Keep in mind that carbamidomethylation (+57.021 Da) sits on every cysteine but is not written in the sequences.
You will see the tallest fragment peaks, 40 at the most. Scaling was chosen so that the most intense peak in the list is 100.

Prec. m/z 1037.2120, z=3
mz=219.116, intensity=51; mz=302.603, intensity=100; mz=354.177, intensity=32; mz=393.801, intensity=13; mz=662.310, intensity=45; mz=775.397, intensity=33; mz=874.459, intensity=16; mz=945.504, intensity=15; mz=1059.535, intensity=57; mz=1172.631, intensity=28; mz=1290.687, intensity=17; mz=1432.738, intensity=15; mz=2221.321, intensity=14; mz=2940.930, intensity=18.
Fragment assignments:
662.310 y6
775.397 y7
874.459 y8
945.504 y9
1059.535 y10
1172.631 y11
1290.687 b13-H2O
219.116 a2
354.177 internal-PGAQ
Peptide candidates:
* M(ox)VPGAQPLKVGDVLDTTAQINAVINQESGK, tentative

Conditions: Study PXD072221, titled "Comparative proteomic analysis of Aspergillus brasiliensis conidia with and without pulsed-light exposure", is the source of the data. Sampled organism(s): Aspergillus brasiliensis CBS 101740. Proteins were subjected to digestion with trypsin. The experiment used Q Exactive HF as its mass spectrometer.